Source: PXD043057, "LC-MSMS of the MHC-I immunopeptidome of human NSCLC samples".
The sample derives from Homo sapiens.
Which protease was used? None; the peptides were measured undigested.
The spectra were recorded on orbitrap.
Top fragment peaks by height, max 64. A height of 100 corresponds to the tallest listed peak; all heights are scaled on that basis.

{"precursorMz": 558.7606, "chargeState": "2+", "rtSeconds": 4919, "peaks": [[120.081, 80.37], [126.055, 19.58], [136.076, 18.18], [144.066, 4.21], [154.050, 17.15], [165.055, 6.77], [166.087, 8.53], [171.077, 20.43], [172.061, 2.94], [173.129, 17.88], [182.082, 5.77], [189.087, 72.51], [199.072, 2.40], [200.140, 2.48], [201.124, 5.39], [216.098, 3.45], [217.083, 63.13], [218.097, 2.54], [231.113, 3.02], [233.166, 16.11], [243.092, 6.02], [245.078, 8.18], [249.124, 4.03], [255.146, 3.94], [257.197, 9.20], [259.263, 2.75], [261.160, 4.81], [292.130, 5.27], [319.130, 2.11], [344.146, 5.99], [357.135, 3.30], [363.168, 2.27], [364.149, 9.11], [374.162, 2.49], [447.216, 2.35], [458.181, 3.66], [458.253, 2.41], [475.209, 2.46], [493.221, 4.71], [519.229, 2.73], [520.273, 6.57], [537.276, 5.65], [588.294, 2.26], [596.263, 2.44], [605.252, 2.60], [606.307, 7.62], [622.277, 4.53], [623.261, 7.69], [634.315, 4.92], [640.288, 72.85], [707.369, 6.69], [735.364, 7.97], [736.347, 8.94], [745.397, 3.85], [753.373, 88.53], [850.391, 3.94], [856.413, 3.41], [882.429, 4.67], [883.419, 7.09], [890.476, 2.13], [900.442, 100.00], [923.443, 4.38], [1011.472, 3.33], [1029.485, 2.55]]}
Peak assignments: 166.09 = y1, 537.28 = y4, 640.29 = y5, 753.37 = y6, 900.44 = y7, 1029.49 = y8, 217.08 = b2, 364.15 = b3, 736.35 = b6, 850.39 = b7, 249.12 = y2-H2O, 363.17 = y3-H2O, 622.28 = y5-H2O, 623.26 = y5-NH3, 735.36 = y6-H2O, 882.43 = y7-H2O, 883.42 = y7-NH3, 1011.47 = y8-H2O, 199.07 = b2-H2O, 189.09 = a2, 216.10 = int NT, 233.17 = int FI-CO, 261.16 = int FI, 374.16 = int CRN, 475.21 = int CRNT, 520.27 = int FICR, 120.08 = Imm-F
Call: SEFICRNTF
Confidence: confident
Mass error: -0.3 ppm; From protein: DDB1- and CUL4-associated factor 7 (DCAF7, P61962); Observed mass: 1115.507 Da; Stretches of unproven order: none